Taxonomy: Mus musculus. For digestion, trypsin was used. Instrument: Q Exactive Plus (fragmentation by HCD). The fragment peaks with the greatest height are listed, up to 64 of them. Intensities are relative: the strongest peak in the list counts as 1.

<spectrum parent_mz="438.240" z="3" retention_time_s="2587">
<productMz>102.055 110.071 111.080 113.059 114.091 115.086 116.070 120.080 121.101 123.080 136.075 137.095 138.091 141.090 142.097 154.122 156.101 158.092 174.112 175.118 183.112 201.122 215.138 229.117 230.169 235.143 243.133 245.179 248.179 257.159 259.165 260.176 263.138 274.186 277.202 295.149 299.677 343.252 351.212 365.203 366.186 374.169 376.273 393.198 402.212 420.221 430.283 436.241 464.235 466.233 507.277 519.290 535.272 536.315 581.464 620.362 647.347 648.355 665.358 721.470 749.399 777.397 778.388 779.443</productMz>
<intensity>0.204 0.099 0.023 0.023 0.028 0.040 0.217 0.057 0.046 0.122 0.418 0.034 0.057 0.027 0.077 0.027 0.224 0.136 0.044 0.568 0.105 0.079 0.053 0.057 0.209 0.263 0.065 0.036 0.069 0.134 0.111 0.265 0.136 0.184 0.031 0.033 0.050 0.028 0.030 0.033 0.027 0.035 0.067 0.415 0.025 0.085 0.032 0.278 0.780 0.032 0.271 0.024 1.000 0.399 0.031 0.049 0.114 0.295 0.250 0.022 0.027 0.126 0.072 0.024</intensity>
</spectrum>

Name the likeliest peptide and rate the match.
(+229.16)-M(+31.99)AALEVYVR, 0.90

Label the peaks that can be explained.
m/z 102.055: imm. E
m/z 136.075: imm. Y
m/z 158.092: y1-NH3
m/z 175.118: y1
m/z 201.122: internal-EV-CO
m/z 215.138: internal-LE-CO
m/z 229.117: internal-EV
m/z 230.169: intact tag
m/z 235.143: internal-VY-CO
m/z 243.133: internal-LE
m/z 257.159: y2-NH3
m/z 263.138: internal-VY
m/z 274.186: y2
m/z 365.203: a1
m/z 393.198: b1
m/z 420.221: y3-NH3
m/z 436.241: a2
m/z 464.235: b2
m/z 507.277: a3
m/z 519.290: y4-NH3
m/z 535.272: b3
m/z 536.315: y4
m/z 620.362: a4
m/z 647.347: y5-H2O
m/z 648.355: b4
m/z 665.358: y5
m/z 749.399: a5
m/z 777.397: b5

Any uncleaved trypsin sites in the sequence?
No site was missed.

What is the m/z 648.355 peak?
m/z 648.355 represents b4, namely the first 4 residues (MAAL), charge 1+.

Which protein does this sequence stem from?
Acetyl-CoA carboxylase 1 (Acaca, Q5SWU9), residues 1146 to 1154.